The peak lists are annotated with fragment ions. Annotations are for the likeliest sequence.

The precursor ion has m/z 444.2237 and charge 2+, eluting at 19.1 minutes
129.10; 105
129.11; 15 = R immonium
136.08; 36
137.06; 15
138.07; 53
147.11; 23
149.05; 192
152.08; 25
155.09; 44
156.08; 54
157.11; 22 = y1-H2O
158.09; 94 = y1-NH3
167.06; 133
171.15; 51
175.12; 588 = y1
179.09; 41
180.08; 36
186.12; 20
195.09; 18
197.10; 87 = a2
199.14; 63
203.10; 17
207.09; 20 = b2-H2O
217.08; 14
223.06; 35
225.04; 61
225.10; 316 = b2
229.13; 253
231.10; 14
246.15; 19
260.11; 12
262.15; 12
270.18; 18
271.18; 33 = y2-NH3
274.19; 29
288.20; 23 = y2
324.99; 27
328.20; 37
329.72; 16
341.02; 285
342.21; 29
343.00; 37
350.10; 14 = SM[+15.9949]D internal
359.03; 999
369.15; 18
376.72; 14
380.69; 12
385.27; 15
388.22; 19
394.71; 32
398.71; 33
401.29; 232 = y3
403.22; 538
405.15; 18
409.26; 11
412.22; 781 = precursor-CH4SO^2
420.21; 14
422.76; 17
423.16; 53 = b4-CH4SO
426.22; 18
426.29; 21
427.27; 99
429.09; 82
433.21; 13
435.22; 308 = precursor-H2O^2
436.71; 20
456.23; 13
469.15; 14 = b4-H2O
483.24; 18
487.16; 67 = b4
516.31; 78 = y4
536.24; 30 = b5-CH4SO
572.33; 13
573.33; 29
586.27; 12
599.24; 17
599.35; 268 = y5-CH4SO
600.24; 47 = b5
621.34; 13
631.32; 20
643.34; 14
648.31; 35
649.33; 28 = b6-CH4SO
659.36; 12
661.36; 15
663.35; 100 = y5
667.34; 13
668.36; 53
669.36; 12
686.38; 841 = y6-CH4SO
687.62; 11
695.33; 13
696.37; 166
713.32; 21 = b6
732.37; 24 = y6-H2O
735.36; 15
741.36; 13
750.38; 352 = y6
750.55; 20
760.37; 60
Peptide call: HSM[+15.9949]DLLR, secure, 99%
Monoisotopic mass: 886.4331 Da; Precursor mass error: -0.3 ppm; Share of listed intensity explained: 50%; Cleavages seen: 6 of 6; Organism: Dicentrarchus labrax

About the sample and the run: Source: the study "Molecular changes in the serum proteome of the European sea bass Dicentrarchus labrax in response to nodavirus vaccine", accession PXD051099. Species sampled: Dicentrarchus labrax. Sample details: material: blood serum. Protein cleavage by trypsin. Instrument used: Orbitrap Exploris 480.